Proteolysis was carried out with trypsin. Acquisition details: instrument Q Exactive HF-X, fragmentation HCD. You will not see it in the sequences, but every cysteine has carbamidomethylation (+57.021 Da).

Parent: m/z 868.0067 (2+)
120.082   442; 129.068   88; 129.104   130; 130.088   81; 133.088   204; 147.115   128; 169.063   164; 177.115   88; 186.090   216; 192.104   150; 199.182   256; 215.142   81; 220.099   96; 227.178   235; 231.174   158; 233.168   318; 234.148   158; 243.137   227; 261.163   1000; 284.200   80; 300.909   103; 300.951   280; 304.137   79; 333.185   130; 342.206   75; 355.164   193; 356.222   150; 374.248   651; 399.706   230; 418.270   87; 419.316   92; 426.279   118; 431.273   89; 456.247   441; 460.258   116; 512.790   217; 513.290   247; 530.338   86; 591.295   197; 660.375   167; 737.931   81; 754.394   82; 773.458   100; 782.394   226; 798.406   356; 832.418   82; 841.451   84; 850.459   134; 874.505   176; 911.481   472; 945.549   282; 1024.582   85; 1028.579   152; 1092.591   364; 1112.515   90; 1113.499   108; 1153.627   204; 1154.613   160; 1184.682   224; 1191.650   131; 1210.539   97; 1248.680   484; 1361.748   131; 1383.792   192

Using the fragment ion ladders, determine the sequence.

The precursor's neutral mass is 1733.999 Da, given m/z 868.0067 and charge 2+.

The y series goes from the C-terminus, and its starting value is water plus a proton (19.018):
y1 147.115: +128.097 = K
y2 234.148: +87.033 = S
y4 418.270: +184.122 = tentatively A + L/I, order unknown
y6 660.375: +242.105 = tentatively N + Q, order unknown
y7 773.458: +113.083 = L/I
y8 874.505: +101.047 = T
y9 945.549: +71.044 = A
y10 1092.591: +147.042 = M(+15.99)
y11 1191.650: +99.059 = V
y12 1248.680: +57.030 = G
y13 1361.748: +113.068 = L/I
Intact peptide (MH+) less the final y ion: 373.26 = an unread stretch

b fragments, read from the N-terminus, starting with one proton (1.007):
b2 261.163: +260.156 = tentatively F + L/I, order unknown
b3 374.248: +113.085 = L/I

Reading, N- to C-terminus: <260.156>LLGVM(+15.99)ATL<242.105><184.122>SK (unresolved stretches are given as masses). Each L may be isoleucine.

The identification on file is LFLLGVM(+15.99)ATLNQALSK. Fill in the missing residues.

- LF: calculated 260.152, observed 260.156
- NQ: calculated 242.102, observed 242.105
- AL: calculated 184.121, observed 184.122
Total: 1733.975 Da calculated, 1733.999 Da from the precursor.

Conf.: secure, 99%
Marked peaks: 261.16 b2, 374.25 b3, 1248.68 y12, 120.08 immonium F, 1092.59 y10, 233.17 a2, 945.55 y9, 1184.68 y12-CH4SO, 874.51 y8, 660.38 y6, 234.15 y2, 1361.75 y13, 1191.65 y11, 129.10 y1-H2O, 147.12 y1, 773.46 y7, 431.27 int. FLLG, 418.27 y4, 737.93 y14++, 130.09 y1-NH3, 284.20 int. LLG, 304.14 int. GVM(+15.99)